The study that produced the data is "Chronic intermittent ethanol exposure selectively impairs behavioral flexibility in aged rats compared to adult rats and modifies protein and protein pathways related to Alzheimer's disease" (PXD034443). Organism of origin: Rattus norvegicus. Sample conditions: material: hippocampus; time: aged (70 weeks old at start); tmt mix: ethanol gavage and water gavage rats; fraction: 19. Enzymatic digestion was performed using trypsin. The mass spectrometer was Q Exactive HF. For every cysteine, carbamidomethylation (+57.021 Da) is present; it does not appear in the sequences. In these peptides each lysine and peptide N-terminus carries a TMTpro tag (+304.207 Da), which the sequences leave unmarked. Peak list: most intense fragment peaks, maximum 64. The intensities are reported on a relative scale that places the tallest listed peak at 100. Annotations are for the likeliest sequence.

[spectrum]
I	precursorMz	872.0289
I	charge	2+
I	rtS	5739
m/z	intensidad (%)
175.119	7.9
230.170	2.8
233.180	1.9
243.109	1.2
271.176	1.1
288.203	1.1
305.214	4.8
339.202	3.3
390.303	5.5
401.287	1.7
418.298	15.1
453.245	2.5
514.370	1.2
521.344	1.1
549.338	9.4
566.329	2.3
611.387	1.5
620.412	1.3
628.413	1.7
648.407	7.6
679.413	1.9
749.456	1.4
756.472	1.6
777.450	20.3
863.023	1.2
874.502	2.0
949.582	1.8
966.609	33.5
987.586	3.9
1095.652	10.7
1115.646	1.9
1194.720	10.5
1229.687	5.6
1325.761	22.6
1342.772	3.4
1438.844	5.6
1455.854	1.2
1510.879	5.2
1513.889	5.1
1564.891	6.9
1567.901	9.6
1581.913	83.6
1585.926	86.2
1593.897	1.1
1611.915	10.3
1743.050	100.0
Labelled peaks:
* 175.119 = y1 +R
* 288.203 = y2 +I
* 401.287 = y3 +L
* 514.370 = y4 +I
* 628.413 = y5 +N
* 756.472 = y6 +Q
* 966.609 = y8 +PL
* 1095.652 = y9 +E
* 1194.720 = y10 +V
* 1325.761 = y11 +M
* 418.298 = b1 +L
* 549.338 = b2 +M
* 648.407 = b3 +V
* 777.450 = b4 +E
* 874.502 = b5 +P
* 987.586 = b6 +L
* 1115.646 = b7 +Q
* 1229.687 = b8 +N
* 1342.772 = b9 +I
* 1455.854 = b10 +L
* 271.176 = y2-NH3
* 611.387 = y5-NH3
* 949.582 = y8-NH3
* 390.303 = a1
* 521.344 = a2
* 620.412 = a3
* 749.456 = a4
* 863.023 = precursor-H2O++
* 1743.050 = precursor
* 339.202 = internal PLQ
* 453.245 = internal PLQN
* 566.329 = internal PLQNI
* 679.413 = internal PLQNIL
* 305.214 = intact tag
Interpretation: LMVEPLQNILIR
Match confidence: very strong, 99%
Other contenders: -
Chemical formula: C73[13C]7H140N18[15N]2O20S | Theoretical neutral mass: 1742.0449 Da | Precursor error: -0.9 ppm | Observed mass: 1742.043 Da | Residues the ladder does not order: none